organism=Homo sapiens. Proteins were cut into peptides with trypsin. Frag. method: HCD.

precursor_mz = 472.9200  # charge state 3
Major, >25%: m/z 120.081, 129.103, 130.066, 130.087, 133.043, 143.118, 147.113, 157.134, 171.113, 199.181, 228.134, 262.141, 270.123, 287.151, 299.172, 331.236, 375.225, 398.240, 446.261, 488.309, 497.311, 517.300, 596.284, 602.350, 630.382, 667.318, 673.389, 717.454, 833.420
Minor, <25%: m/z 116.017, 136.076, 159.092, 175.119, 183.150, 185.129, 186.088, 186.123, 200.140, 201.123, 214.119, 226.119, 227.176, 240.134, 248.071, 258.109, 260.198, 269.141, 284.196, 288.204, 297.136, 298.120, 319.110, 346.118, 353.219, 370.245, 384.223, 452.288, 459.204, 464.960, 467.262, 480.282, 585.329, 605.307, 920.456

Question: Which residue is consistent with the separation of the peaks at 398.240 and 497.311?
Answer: The observed gap, 99.071, agrees with the residue mass of valine (V), 99.068.

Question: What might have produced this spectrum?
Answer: VALNVSC(+57.02)ANLLDK (strong, 90%)

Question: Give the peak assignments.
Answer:
147.113 → y(1)
262.141 → y(2)
375.225 → y(3)
488.309 → y(4)
602.350 → y(5)
673.389 → y(6)
833.420 → y(7)
920.456 → y(8)
171.113 → b(2)
284.196 → b(3)
398.240 → b(4)
497.311 → b(5)
129.103 → y(1)-H2O
130.087 → y(1)-NH3
585.329 → y(5)-NH3
480.282 → b(5)-NH3
143.118 → a(2)
370.245 → a(4)
299.172 → int. ALN
319.110 → int. SC(+57.02)A
346.118 → int. C(+57.02)AN
459.204 → int. C(+57.02)ANL
133.043 → immonium C(cam)

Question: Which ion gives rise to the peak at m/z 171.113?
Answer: The m/z 171.113 peak is b(2), meaning the first 2 residues (VA), charge 1+.

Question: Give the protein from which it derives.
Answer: Copine-3 (CPNE3, O75131), residues 9 to 21.